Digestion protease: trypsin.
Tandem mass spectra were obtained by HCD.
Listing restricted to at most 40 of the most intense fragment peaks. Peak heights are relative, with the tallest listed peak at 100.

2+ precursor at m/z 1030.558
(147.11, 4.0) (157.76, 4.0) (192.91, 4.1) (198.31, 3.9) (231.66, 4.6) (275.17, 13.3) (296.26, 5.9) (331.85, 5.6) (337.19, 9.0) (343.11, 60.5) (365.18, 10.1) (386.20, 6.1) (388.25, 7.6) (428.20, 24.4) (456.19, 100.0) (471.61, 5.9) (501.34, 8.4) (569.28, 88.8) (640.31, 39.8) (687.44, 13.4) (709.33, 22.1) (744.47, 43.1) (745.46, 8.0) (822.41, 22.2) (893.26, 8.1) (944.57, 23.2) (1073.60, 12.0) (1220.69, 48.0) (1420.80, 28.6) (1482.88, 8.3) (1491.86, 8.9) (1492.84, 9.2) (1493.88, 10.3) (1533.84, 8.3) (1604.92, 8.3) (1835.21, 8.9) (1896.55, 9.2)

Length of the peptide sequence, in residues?
The peptide has 20 residues.

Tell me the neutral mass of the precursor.
2059.101 Da, i.e. (m/z − 1.00728) × 2.

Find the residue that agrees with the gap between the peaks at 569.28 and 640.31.
With a residue mass of 71.04, alanine (A) matches the gap of 71.03.

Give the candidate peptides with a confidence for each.
[Gln->pyro-Glu]-QAC[Carbamidomethyl]ILASIFETVGSVLLGAK 0.99

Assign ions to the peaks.
b4 (456.19), b5 (569.28), b3 (343.11), y12 (1220.69), y8 (744.47), b6 (640.31), y14 (1420.80), a4 (428.20), y10 (944.57), b8-H2O (822.41), b7-H2O (709.33), y7 (687.44), y3 (275.17), y15 (1491.86), y5 (501.34), y16 (1604.92), y4 (388.25), y1 (147.11)

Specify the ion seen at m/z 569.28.
m/z 569.28: b5, the first 5 residues (QACIL), charge 1+.

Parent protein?
Sodium-dependent phosphate transporter 1 (SLC20A1, Q8WUM9), residues 61 to 80.